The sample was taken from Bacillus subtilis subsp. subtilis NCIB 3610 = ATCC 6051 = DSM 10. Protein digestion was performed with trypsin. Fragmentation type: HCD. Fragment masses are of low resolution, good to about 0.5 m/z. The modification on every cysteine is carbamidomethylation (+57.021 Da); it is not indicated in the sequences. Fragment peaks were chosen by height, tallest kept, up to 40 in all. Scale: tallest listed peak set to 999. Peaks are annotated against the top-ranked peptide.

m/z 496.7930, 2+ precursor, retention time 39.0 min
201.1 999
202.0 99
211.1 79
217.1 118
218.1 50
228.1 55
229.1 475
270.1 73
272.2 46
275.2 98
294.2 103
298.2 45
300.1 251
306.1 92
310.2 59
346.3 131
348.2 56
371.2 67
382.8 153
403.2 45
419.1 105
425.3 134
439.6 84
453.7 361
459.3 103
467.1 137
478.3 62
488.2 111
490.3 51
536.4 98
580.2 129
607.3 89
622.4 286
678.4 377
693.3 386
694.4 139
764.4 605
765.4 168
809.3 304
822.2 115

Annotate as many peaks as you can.
275.2 y2 +KK, 346.3 y3 +A, 459.3 y4 +I, 622.4 y5 +Y, 693.3 y6 +A, 764.4 y7 +A, 382.8 y7++, 229.1 b2 +DL, 300.1 b3 +A, 371.2 b4 +A, 211.1 b2-H2O, 201.1 a2, 272.2 a3, 694.4 y6 iso1, 765.4 y7 iso1

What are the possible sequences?
1. DLAAYIAKK - 0.99